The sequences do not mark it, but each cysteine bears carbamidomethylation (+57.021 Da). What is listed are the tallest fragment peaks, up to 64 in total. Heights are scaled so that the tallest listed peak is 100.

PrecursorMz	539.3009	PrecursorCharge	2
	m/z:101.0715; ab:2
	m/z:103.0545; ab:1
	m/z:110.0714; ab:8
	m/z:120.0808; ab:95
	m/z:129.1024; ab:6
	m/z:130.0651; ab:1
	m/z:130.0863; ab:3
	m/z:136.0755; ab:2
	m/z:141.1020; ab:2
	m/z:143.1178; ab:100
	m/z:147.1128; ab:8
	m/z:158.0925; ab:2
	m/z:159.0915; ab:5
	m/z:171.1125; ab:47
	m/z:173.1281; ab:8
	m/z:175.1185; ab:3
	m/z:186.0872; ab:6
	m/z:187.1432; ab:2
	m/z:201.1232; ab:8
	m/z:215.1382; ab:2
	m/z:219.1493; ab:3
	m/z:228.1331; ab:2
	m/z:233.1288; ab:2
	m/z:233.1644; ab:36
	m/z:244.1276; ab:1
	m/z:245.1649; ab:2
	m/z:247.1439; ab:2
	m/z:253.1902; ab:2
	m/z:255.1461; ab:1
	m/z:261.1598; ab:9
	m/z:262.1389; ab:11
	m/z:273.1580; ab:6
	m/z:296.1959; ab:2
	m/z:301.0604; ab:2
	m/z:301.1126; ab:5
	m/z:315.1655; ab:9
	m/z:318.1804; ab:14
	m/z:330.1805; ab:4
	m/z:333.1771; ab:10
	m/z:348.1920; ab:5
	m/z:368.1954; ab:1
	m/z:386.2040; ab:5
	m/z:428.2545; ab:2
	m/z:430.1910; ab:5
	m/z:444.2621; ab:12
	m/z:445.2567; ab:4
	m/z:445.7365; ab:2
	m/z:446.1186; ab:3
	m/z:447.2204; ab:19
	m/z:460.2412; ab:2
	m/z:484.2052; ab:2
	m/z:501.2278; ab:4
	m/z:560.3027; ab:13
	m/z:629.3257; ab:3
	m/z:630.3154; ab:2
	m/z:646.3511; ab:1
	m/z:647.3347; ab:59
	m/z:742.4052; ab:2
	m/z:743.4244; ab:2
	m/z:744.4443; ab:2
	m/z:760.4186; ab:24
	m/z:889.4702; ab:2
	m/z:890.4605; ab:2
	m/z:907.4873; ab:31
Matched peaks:
m/z 120.0808: Imm-F
m/z 143.1178: a1
m/z 158.0925: y1-17
m/z 175.1185: y1
m/z 244.1276: y2-18
m/z 262.1389: y2
m/z 315.1655: y3-18
m/z 318.1804: b2
m/z 333.1771: y3
m/z 428.2545: b3-18
m/z 445.2567: y8-18^2
m/z 445.7365: y8-17^2
m/z 742.4052: y7-18
m/z 743.4244: y7-17
m/z 760.4186: y7
m/z 889.4702: y8-18
m/z 890.4605: y8-17
m/z 907.4873: y8
Likeliest peptide: K(ac)FKADLASR
P(correct): 95%
Mods: acetylation on K1
Formula: C48H80N14O14
Cleavages seen: 5 of 8
Order taken from the database: K3-L6

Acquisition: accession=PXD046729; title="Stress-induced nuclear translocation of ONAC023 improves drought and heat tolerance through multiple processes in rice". Taxon: Oryza sativa. Spectrometer: LTQ Orbitrap Velos.